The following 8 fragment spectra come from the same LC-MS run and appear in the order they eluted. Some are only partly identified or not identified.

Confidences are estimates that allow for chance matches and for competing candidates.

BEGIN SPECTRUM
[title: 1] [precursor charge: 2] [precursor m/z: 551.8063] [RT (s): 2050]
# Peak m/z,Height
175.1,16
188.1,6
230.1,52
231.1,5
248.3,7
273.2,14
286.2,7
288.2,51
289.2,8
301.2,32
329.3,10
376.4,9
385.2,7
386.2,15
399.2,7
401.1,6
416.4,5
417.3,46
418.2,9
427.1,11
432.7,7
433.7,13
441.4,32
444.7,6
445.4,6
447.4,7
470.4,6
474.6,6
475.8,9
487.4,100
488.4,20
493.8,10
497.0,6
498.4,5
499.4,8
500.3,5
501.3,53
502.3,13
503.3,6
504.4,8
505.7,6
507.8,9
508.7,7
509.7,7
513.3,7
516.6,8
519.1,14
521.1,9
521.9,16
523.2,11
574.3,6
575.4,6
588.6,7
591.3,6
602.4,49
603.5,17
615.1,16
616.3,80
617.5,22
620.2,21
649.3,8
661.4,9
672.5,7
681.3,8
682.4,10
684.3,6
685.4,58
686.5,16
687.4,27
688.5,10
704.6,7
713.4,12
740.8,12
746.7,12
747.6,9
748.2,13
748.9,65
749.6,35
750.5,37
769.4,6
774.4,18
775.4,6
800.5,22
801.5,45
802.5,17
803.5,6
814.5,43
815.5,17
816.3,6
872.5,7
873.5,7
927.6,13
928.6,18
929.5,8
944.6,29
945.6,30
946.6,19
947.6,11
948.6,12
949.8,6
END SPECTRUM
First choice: (tmt)-VGDDALQR
ID confidence: probable, 85%
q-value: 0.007
Stretches of unproven order: none
Peak assignments: y1 (175.1); y3 (416.4); y4 (487.4); y5 (602.4); y7 (774.4); b1 (329.3); b2 (386.2); b3 (501.3); b4 (616.3); b5 (687.4); b6 (800.5); b7 (928.6); y2-NH3 (286.2); y3-NH3 (399.2); y4-NH3 (470.4); a1 (301.2); y4 isotope (488.4); b3 isotope (502.3); y5 isotope (603.5); b4 isotope (617.5); b5 isotope (688.5); y7 isotope (775.4); b7 isotope (929.5)

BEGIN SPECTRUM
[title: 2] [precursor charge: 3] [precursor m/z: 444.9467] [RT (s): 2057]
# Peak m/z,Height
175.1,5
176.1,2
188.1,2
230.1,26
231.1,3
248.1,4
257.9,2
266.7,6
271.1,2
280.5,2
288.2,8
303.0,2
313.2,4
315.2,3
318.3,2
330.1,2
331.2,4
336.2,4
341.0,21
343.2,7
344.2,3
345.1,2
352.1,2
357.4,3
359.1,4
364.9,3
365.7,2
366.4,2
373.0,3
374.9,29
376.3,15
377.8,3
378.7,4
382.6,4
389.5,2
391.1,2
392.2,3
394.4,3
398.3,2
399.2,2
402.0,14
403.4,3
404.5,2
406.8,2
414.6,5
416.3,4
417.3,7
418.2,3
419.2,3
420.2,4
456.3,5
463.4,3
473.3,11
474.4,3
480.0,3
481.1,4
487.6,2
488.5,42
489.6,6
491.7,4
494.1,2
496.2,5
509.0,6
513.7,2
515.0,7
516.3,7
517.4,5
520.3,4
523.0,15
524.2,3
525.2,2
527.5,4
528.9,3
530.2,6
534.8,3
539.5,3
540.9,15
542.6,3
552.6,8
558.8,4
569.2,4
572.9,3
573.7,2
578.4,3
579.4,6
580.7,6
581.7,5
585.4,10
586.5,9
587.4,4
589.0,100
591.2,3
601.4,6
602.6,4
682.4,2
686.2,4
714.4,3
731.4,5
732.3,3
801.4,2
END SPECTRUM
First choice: (tmt)-LIESERK(tmt)
ID confidence: favoured, 75%
Peak assignments: y1 (376.3); y4++ (374.9); b1 (343.2); b2 (456.3); b3 (585.4); b5 (801.4)

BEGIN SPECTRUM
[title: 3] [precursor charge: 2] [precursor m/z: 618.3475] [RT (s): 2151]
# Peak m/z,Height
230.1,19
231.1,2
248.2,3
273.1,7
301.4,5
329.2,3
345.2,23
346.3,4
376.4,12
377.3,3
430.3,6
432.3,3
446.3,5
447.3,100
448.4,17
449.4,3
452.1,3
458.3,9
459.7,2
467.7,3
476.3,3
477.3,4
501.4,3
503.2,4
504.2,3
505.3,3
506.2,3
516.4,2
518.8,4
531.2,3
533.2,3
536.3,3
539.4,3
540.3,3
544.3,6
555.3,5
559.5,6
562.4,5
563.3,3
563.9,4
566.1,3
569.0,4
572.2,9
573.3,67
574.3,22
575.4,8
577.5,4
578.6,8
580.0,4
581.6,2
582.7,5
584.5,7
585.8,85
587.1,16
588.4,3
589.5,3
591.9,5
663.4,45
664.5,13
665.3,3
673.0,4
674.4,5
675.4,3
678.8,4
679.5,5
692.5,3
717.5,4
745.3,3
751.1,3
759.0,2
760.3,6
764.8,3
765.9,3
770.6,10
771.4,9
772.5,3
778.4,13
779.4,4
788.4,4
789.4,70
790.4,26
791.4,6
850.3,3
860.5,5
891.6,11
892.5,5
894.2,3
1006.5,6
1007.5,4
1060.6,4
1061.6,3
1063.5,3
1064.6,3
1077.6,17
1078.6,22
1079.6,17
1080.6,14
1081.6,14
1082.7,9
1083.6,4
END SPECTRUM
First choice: (tmt)-DLDTDAK(tmt)
ID confidence: probable, 95%
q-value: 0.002
Stretches of unproven order: none
Peak assignments: y1 (376.4); y2 (447.3); y3 (562.4); y4 (663.4); y5 (778.4); y6 (891.6); b1 (345.2); b2 (458.3); b3 (573.3); b4 (674.4); b5 (789.4); b6 (860.5); y3-H2O (544.3); b3-H2O (555.3); y1 isotope (377.3); y2 isotope (448.4); b3 isotope (574.3); y4 isotope (664.5); b4 isotope (675.4); y5 isotope (779.4); b5 isotope (790.4); y6 isotope (892.5)

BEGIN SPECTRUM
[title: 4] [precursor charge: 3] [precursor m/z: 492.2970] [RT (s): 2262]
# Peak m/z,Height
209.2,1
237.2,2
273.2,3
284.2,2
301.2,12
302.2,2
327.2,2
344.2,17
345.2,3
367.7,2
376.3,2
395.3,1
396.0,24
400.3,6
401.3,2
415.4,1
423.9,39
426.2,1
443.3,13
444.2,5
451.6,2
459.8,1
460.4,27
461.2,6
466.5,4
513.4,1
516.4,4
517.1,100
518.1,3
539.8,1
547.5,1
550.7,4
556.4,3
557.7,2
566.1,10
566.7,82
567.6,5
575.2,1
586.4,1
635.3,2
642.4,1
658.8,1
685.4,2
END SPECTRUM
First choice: none found

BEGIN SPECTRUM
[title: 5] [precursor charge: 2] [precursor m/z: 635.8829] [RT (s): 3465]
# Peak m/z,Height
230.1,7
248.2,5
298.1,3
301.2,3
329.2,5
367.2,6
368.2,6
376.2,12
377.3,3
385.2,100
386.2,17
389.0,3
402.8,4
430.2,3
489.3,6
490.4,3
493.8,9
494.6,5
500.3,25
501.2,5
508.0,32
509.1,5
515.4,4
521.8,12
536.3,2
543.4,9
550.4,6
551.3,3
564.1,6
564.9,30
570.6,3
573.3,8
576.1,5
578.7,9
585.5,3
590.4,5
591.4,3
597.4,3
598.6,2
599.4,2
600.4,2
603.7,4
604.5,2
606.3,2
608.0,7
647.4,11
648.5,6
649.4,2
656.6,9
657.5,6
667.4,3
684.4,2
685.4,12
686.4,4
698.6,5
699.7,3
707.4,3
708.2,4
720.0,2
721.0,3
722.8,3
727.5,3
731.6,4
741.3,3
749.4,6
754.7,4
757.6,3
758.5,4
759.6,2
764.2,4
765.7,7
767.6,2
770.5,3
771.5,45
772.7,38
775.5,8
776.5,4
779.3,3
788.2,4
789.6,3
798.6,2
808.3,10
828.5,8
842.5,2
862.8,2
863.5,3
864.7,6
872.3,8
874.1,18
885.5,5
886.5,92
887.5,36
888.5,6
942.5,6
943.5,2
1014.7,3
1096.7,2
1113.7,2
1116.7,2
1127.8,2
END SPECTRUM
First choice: (tmt)-VTLLDDPLR
ID confidence: probable, 90%
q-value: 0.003
Stretches of unproven order: P7-L8
Peak assignments: y3 (385.2); y4 (500.3); y8 (942.5); b1 (329.2); b2 (430.2); b3 (543.4); b4 (656.6); b5 (771.5); b6 (886.5); b8 (1096.7); y3-H2O (367.2); a1 (301.2); a3 (515.4); y3 isotope (386.2); y4 isotope (501.2); b6 isotope (887.5); y8 isotope (943.5)

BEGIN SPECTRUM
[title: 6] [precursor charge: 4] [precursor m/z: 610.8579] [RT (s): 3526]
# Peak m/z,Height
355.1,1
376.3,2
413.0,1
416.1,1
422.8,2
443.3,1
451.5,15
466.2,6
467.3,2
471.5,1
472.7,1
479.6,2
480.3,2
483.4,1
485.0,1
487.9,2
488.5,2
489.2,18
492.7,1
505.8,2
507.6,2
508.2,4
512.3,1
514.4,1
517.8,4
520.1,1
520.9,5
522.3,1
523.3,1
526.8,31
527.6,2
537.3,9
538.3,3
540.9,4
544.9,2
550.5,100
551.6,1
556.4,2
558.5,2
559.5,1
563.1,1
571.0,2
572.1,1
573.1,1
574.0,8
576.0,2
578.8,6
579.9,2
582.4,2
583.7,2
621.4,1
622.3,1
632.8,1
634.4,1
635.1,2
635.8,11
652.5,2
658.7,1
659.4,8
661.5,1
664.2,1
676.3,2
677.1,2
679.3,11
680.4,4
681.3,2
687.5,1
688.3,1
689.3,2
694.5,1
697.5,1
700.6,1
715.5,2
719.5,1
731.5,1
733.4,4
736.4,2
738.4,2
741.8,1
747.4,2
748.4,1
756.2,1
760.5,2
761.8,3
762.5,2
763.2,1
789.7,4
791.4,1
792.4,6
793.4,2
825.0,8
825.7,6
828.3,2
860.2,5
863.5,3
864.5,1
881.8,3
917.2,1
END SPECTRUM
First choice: (tmt)-VLGGHDK(tmt)ADILAIAAAYQR
ID confidence: probable, 90%
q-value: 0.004
Stretches of unproven order: V1-D9, Y17-R19
Peak assignments: y3 (466.2); y4 (537.3); y6 (679.3); y7 (792.4); y8 (863.5); b9+++ (451.5); b11+++ (526.8); b12++ (825.0); b12+++ (550.5); b15+++ (635.8); b10+++ or y9++ (489.2); y3 isotope (467.3); y6 isotope (680.4); y7 isotope (793.4); y8 isotope (864.5)

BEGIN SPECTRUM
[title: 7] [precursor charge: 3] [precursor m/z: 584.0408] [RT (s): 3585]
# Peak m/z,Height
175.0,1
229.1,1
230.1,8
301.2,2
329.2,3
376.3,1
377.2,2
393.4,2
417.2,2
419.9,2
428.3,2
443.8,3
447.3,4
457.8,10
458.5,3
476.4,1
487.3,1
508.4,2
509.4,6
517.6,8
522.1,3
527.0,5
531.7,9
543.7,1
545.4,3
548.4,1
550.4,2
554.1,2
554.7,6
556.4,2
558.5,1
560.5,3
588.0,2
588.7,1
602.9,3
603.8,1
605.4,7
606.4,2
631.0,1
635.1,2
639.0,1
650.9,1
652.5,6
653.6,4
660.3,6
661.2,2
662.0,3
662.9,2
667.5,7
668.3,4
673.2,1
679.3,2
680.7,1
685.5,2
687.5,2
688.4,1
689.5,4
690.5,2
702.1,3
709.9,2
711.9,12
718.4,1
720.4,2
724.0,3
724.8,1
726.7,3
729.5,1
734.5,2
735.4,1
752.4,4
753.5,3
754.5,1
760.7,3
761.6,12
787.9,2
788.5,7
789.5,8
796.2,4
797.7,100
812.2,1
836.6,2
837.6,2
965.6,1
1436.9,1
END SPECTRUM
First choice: (tmt)-VVK(tmt)EFLEK(tmt)A
ID confidence: probable, 95%
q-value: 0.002
Stretches of unproven order: K3-E4, L6-E7, K8-A9
Peak assignments: y2 (447.3); y4 (689.5); y7++ (662.0); y8++ (711.9); b1 (329.2); b4++ (457.8); b5++ (531.7); b7++ (652.5)

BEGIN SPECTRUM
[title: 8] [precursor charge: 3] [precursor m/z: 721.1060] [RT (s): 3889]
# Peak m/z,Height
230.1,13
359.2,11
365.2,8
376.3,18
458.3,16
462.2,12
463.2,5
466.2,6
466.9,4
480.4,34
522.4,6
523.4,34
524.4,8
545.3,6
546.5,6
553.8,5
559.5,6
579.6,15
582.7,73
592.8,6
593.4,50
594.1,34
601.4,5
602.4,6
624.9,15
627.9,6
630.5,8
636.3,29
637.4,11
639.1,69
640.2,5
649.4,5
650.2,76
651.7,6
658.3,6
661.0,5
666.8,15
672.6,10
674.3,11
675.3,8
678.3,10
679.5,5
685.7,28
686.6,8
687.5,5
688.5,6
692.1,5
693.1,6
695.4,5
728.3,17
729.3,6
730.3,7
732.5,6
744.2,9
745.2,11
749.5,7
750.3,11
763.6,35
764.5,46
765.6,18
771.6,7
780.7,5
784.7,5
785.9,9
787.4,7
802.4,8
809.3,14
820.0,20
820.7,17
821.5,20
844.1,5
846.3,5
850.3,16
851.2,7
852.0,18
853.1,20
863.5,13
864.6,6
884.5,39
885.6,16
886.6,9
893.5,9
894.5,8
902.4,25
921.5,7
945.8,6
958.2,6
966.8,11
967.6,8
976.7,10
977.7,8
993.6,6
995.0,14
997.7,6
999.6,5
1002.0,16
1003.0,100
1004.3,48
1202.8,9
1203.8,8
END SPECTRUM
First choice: (tmt)-EWGK(tmt)PELVGALFK(tmt)
ID confidence: secure, 99%
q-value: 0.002
Stretches of unproven order: P5-E6
Peak assignments: y1 (376.3); y2 (523.4); y3 (636.3); y5 (764.5); y6 (863.5); y7 (976.7); y9 (1202.8); y10++ (780.7); y11++ (809.3); y12++ (902.4); b1 (359.2); b2 (545.3); b3 (602.4); b4++ (480.4); b6++ (593.4); b7++ (650.2); b9++ (728.3); b10++ (763.6); b11++ (820.0); b12-H2O++ (884.5); y2 isotope (524.4); y3 isotope (637.4); y5 isotope (765.6); y6 isotope (864.6); y7 isotope (977.7); y9 isotope (1203.8)

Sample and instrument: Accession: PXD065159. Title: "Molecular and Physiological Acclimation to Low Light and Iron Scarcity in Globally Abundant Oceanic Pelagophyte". Sample from Pelagomonas calceolata. Sample conditions: strain: CCMP1756; material: cells; medium: Aquil synthetic seawater; mixed conditions: iron replete, deplete and resupply at high and low light, day and night, plus pooled reference; fraction: 9. Protease used: trypsin. Fragmentation: CID; instrument: LTQ Orbitrap Velos. Fragment m/z values are accurate only to about 0.5.